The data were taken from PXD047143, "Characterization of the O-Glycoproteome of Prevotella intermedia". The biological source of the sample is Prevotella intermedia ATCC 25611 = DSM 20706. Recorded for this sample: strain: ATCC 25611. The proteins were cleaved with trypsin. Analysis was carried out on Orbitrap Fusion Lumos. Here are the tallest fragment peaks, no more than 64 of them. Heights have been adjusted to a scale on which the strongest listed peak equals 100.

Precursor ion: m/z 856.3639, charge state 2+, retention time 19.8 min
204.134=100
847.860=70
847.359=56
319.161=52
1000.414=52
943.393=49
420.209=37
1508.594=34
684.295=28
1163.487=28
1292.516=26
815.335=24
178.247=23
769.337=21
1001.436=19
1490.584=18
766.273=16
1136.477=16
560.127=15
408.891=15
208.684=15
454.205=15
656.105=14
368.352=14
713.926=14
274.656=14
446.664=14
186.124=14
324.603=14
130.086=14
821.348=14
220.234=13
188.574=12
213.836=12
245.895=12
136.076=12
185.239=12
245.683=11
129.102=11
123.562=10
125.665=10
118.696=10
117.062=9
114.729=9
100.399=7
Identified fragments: y2 +GK = 204.134; y3 +D = 319.161; y4 +T = 420.209; y7 +GYE = 769.337; b4 = 454.205; b6 +TE = 684.295; b7 +M = 815.335; b8 +Q = 943.393; b9 +G = 1000.414; b10 +Y = 1163.487; b11 +E = 1292.516; b13 +TD = 1508.594; y1-H2O = 129.102; y1-NH3 = 130.086; y2-H2O = 186.124; b13-H2O = 1490.584; prec-H2O^2+ = 847.359; prec-NH3^2+ = 847.860; immonium Y = 136.076
Assignment: ATSH(+57.02)TEMQGYETDGK [70%]
Observed mass: 1710.713 Da